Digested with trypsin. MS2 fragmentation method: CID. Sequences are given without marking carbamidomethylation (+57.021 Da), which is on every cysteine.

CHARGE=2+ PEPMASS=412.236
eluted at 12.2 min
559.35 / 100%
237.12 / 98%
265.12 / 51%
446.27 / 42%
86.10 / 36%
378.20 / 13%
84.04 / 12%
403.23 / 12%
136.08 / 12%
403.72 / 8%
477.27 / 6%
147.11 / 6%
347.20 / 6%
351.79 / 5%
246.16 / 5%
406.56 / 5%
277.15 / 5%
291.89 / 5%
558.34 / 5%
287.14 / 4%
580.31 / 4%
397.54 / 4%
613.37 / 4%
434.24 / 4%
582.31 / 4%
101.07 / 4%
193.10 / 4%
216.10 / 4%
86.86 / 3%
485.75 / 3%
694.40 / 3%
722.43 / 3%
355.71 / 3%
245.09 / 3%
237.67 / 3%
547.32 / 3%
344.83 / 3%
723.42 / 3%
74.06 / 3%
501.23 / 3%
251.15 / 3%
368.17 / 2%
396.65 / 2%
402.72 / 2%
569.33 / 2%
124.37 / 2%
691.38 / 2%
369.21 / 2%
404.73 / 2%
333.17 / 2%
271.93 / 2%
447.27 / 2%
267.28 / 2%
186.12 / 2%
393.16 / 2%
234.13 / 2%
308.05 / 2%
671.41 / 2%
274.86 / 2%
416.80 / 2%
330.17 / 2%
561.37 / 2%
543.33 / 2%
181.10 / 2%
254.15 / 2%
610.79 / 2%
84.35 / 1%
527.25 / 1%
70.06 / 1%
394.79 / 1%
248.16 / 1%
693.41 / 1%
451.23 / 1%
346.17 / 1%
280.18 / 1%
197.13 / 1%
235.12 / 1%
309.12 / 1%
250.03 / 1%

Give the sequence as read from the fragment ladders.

With m/z 412.236 and charge 2+, the precursor has a neutral mass of 822.457 Da.

y ladder (C-terminus first), start = water + proton (19.018):
y2 246.16: +227.14 = a gap that may be A + R, or L/I + N, or Q + V (this step gives no order)
y3 347.20: +101.04 = T
y4 446.27: +99.07 = V
y5 559.35: +113.08 = L/I
y6 722.43: +163.08 = Y
Step from the last y ion to MH+: 101.03 = T

The b ions, taken from the N-terminus, build up from a proton (1.007):
b2 265.12: +264.11 = a gap that may be T + Y (this step gives no order)
b3 378.20: +113.08 = L/I
b4 477.27: +99.07 = V
Taking water and the last b ion from MH+ leaves 328.18 = a stretch that the mass alone does not identify

That gives TYLVT(227.14 Da); these steps do not settle the rest. I and L are not distinguished.

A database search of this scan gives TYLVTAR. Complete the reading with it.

The gap of 227.14 is AR, calculated 227.138.
The whole peptide comes to 822.460 Da, against 822.457 measured.

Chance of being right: 90%
Fragment ions:
ion	m/z
immonium L/I	86.10
immonium Y	136.08
a2	237.12
y2	246.16
b2	265.12
internal YL	277.15
y5++	280.18
y3-NH3	330.17
y3	347.20
b3	378.20
prec-H2O++	403.23
y4	446.27
b4	477.27
y5	559.35
y6	722.43